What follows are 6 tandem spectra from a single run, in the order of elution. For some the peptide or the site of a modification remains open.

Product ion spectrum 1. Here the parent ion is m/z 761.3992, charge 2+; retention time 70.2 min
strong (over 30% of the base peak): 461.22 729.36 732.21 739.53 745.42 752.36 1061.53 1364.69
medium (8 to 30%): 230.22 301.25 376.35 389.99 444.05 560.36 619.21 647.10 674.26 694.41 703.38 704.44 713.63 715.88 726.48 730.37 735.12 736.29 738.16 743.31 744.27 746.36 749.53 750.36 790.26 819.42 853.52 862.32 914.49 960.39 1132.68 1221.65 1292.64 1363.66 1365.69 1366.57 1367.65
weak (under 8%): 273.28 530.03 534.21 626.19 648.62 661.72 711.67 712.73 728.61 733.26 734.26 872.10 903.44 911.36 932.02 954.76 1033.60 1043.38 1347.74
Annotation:
a1: 273.28
b1: 301.25
y4: 389.99
y5 or b2: 461.22
a3: 534.21
b4: 619.21
y7: 703.38
b5: 732.21
b5 iso1: 733.26
parent-H2O++: 752.36
y8: 790.26
b6: 819.42
y9: 903.44
b7-H2O: 914.49
y10: 960.39
a8: 1033.60
y11: 1061.53
b9: 1132.68
y12: 1221.65
b12: 1347.74
Suggested sequence: [TMT6plex]-AC[Carbamidomethyl]TGLSLQ[Deamidated]AGGTR
P(correct): 0.98

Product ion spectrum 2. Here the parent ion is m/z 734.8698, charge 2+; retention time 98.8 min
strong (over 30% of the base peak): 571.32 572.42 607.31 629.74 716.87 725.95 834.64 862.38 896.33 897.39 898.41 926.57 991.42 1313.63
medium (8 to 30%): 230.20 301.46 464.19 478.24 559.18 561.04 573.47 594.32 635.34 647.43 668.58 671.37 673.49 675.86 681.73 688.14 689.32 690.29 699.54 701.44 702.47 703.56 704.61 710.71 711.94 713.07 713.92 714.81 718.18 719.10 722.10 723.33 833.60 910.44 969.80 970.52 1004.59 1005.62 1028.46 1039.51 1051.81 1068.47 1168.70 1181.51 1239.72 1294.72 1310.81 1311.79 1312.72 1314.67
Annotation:
y4: 478.24
b3: 559.18
y5: 607.31
parent-H2O++: 725.95
b6: 862.38
y8: 910.44
b7: 991.42
y9: 1039.51
b10: 1294.72
Suggested sequence: [TMT6plex]-SLEGMDQ[Deamidated]FGVR
P(correct): 0.99

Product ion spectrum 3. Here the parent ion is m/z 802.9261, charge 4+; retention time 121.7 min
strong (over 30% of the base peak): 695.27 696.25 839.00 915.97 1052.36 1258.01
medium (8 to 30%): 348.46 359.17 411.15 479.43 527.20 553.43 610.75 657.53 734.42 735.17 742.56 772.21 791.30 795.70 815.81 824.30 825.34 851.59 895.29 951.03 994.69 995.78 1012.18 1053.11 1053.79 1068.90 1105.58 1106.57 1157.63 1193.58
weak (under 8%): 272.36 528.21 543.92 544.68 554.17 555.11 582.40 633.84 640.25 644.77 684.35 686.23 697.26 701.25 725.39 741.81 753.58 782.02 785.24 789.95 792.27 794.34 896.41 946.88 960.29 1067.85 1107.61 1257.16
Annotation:
y3: 359.17
b5++: 479.43
y5: 527.20
y5 iso1: 528.21
y11++: 553.43
y12++: 610.75
y7: 695.27
b10++: 741.81
y16++: 789.95
y8: 824.30
y8 iso1: 825.34
y9: 895.29
y9 iso1: 896.41
b13++: 915.97
b15++: 994.69
b16++: 1052.36
y21-NH3++ or y21-H2O++: 1068.90
y11: 1105.58
y11 iso1: 1106.57
b20++: 1257.16
Suggested sequence: [TMT6plex]-APAMK[TMT6plex]PAEDLFAESADPLAEPAPAPSR as its M+1 isotope
P(correct): 0.90

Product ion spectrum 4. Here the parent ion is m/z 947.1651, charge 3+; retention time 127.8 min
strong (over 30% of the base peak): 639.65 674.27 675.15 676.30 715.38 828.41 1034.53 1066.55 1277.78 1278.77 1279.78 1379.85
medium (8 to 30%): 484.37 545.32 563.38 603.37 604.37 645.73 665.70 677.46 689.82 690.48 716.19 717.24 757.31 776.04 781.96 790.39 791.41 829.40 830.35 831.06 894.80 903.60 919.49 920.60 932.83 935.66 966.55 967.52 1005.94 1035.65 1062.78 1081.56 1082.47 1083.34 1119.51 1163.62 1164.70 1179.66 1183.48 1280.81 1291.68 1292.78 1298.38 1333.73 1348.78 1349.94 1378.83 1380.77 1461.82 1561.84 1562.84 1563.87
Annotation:
b3-H2O: 545.32
b3: 563.38
y5: 603.37
y11++: 639.65
y12++: 689.82
b12++: 781.96
b5: 790.39
b5 iso1: 791.41
y16++: 903.60
b6: 919.49
y8: 966.55
b16++: 1005.94
b7: 1034.53
b7 iso1: 1035.65
b17++: 1062.78
y9: 1081.56
y19++: 1082.47
b8: 1163.62
b8 iso1: 1164.70
y21-H2O++: 1179.66
b19++: 1183.48
y11: 1277.78
b9: 1291.68
b9 iso1: 1292.78
b10: 1348.78
y12: 1378.83
b11: 1461.82
b12: 1562.84
b12 iso1: 1563.87
Suggested sequence: [TMT6plex]-FSVLNEDQ[Deamidated]QGLTPVDHLLQTQAR
P(correct): 0.80
Not ruled out: [TMT6plex]-FSVLNEDQQ[Deamidated]GLTPVDHLLQTQAR 0.15

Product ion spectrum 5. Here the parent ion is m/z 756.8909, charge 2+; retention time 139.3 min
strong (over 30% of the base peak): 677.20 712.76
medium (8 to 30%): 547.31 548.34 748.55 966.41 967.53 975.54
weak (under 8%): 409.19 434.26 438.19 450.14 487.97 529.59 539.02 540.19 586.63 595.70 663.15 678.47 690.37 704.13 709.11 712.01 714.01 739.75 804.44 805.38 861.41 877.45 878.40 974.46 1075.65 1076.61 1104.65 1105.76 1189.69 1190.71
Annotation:
y4: 438.19
y5: 539.02
y5 iso1: 540.19
b3: 547.31
b3 iso1: 548.34
b6: 861.41
y9: 966.41
b7: 974.46
Suggested sequence: [TMT6plex]-FGLPC[Carbamidomethyl]GLTNYAA
P(correct): 0.90

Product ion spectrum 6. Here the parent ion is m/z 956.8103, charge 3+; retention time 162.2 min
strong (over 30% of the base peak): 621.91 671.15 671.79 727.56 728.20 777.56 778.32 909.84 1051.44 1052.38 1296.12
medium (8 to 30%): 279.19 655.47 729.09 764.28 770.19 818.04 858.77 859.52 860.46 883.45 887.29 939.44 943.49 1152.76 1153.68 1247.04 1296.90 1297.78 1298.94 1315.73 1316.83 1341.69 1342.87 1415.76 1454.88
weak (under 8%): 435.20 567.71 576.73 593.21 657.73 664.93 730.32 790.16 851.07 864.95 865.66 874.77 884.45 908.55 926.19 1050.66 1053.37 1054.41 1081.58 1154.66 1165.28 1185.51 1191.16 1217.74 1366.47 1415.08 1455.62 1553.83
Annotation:
y2: 279.19
y3: 435.20
b9++: 621.91
y5: 655.47
b11++: 727.56
y13++: 764.28
y6: 770.19
b12++: 777.56
b13++: 858.77
y7: 883.45
y7 iso1: 884.45
b14++: 909.84
b6: 939.44
y9: 1051.44
y9 iso1: 1052.38
y10: 1152.76
y10 iso1: 1153.68
b8: 1185.51
b20++: 1217.74
b21++: 1296.12
y11: 1315.73
y11 iso1: 1316.83
b10: 1341.69
b11: 1454.88
b12: 1553.83
Suggested sequence: [TMT6plex]-YVDGFQDMGVLVYTPAIDGYRPY
P(correct): 0.99

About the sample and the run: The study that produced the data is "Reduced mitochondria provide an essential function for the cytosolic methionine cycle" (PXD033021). The sample analysed here came from Paratrimastix pyriformis. Sample details: material: cells; tmt channels: differential centrifugation subcellular fractions (LOPIT). The sample was digested using trypsin. The peptide ions were fragmented by CID; the mass spectrometer was Orbitrap Fusion. Fragment m/z values are accurate only to about 0.5.